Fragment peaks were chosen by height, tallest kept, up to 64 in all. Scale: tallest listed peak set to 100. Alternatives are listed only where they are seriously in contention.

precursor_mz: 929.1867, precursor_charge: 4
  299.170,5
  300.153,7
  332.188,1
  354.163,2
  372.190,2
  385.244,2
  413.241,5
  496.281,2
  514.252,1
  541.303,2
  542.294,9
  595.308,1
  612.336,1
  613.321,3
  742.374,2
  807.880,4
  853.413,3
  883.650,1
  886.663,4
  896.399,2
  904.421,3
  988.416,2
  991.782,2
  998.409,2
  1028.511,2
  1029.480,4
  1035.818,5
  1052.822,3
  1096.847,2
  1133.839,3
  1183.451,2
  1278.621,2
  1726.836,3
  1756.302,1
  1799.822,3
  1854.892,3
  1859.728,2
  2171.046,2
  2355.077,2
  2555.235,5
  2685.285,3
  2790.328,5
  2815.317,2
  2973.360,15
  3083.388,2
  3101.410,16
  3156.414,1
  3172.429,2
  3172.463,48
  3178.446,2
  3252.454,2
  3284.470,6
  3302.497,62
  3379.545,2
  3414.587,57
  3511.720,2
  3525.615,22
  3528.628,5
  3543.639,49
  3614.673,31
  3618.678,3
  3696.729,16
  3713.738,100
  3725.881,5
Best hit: VAQ[Deamidated]LEAQC[Carbamidomethyl]QEPC[Carbamidomethyl]KDTVQIHDITGKDC[Carbamidomethyl]QDIANK
Assignment confidence: 60%
Lower-ranked matches: VAQLEAQ[Deamidated]C[Carbamidomethyl]QEPC[Carbamidomethyl]KDTVQIHDITGKDC[Carbamidomethyl]QDIANK, 15%; VAQLEAQC[Carbamidomethyl]Q[Deamidated]EPC[Carbamidomethyl]KDTVQIHDITGKDC[Carbamidomethyl]QDIANK, 10%
Too few site-determining ions to place the modification firmly.
Source protein: Fibrinogen gamma chain (FGG, P02679)
Organism: Homo sapiens
Neutral mass: 3712.718 Da
Peak identities under the best match:
| m/z | ion |
|---|---|
| 299.17 | internal IAN |
| 300.15 | b3 |
| 332.19 | y3 |
| 385.24 | a4 |
| 413.24 | b4 |
| 542.29 | y5-H2O |
| 595.31 | b6-H2O |
| 613.32 | b6 |
| 807.88 | y14++ |
| 886.66 | y30++++ |
| 904.42 | y31++++ |
| 991.78 | y25+++ |
| 1028.51 | y18++ |
| 1029.48 | b9 |
| 1278.62 | y22++ |
| 2171.05 | y19 |
| 2685.29 | y23 |
| 2973.36 | y25 |
| 3083.39 | y26-H2O |
| 3101.41 | y26 |
| 3172.43 | y27 |
| 3252.45 | b28-NH3 |
| 3284.47 | y28-NH3 |
| 3414.59 | y29 |
| 3525.62 | y30-H2O |
| 3543.64 | y30 |
| 3614.67 | y31 |
| 3713.74 | prec |

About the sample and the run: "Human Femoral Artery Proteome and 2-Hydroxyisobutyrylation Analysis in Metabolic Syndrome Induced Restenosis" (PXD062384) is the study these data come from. Origin (species): Homo sapiens. For digestion, trypsin was used. The instrument used was timsTOF Pro. These are deconvoluted peaks, so an ion of higher charge, the precursor included, can appear at its 1+ m/z.